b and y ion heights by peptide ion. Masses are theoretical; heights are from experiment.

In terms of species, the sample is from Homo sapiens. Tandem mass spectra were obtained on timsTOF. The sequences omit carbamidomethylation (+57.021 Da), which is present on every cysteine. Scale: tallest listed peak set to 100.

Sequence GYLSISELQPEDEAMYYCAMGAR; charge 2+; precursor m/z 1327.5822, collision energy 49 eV
303.1775 93 y3
434.2180 77 y4
505.2551 78 y5
534.2922 100 b5
665.2858 46 y6
750.3668 75 b7
828.3491 50 y7
863.4509 88 b8
991.4124 55 y8
991.5095 71 b9
1332.6318 37 b12
1663.6549 38 y14

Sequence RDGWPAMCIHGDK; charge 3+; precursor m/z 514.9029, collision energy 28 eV
272.1353 14 b2
306.6481 38 b5++
319.1612 27 y3
329.1568 30 b3
430.6913 17 y7++
456.2201 53 y4
466.2099 10 y8++
514.7363 42 y9++
515.2361 100 b4
569.3042 28 y5
612.2889 16 b5
683.3260 92 b6
698.7979 40 b12++
729.3348 24 y6
814.3665 30 b7
860.3753 38 y7
931.4124 14 y8
974.3971 25 b8
1028.4652 25 y9
1087.4812 8 b9

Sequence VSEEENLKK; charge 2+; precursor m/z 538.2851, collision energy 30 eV
275.2078 27 y2
445.1929 24 b4
502.3347 8 y4
574.2355 12 b5
631.3774 16 y5
760.4199 100 y6
801.3625 8 b7
889.4625 13 y7
929.4575 15 b8
976.4946 45 y8

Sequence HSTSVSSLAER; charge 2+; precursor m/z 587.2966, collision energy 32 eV
225.0982 58 b2
375.1987 52 y3
413.1779 80 b4
488.2827 34 y4
575.3148 100 y5
662.3468 63 y6
686.3104 27 b7
761.4152 41 y7
848.4472 50 y8
870.4316 34 b9
949.4949 43 y9
1036.5270 29 y10

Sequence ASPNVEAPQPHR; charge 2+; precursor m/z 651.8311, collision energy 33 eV
370.1721 38 b4
409.2306 40 y3
469.2405 50 b5
537.2892 32 y4
598.2831 38 b6
634.3420 100 y5
669.3203 77 b7
705.3791 42 y6
834.4217 57 y7
894.4316 31 b9
933.4901 29 y8
1047.5330 24 y9
1128.5432 38 b11
1144.5858 18 y10

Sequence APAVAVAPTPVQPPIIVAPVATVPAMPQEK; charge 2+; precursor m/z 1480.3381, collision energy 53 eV
501.2668 80 y4
509.3082 45 b6
580.3453 76 b7
632.3073 27 y5
677.3981 100 b8
778.4457 66 b9
800.3971 48 y7
974.5670 43 b11
1000.5132 43 y9
1102.6255 33 b12
1267.6715 32 y12
1338.7086 38 y13
1693.0048 52 b18